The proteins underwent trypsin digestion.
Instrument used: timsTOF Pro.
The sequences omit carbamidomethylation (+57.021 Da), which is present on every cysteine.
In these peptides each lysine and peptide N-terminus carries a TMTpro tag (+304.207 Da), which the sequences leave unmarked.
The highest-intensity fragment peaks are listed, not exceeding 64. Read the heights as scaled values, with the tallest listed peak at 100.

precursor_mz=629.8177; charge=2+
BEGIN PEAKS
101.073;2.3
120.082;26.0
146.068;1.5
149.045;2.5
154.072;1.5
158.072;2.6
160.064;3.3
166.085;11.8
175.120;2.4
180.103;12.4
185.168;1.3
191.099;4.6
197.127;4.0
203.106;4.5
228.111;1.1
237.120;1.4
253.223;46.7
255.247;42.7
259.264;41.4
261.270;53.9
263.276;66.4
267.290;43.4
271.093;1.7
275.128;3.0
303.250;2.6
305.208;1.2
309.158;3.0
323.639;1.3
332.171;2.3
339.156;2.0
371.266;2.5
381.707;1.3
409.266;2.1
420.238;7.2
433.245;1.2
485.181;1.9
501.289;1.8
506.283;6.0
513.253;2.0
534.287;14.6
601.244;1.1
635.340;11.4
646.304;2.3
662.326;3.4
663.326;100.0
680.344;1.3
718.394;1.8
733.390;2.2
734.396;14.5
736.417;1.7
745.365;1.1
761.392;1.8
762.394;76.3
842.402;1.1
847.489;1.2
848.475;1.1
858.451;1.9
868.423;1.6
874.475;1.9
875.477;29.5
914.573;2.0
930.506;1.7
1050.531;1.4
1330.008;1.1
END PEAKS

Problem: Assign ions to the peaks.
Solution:
166.085 → y1
237.120 → y2
420.238 → b1
534.287 → b2
663.326 → b3
762.394 → b4
875.477 → b5
433.245 → y4-CH4SO
646.304 → b3-NH3
745.365 → b4-NH3
858.451 → b5-NH3
506.283 → a2
635.340 → a3
734.396 → a4
120.082 → F immonium

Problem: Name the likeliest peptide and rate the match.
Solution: DNEVLM[Oxidation]AF 99%

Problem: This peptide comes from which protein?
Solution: Microsomal glutathione S-transferase 1 (H671_8g19410, A0A061HWY0), residues 100 to 107 (other genes whose proteins hold it: 1).

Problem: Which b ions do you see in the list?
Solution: b1, b2, b3, b4 and b5.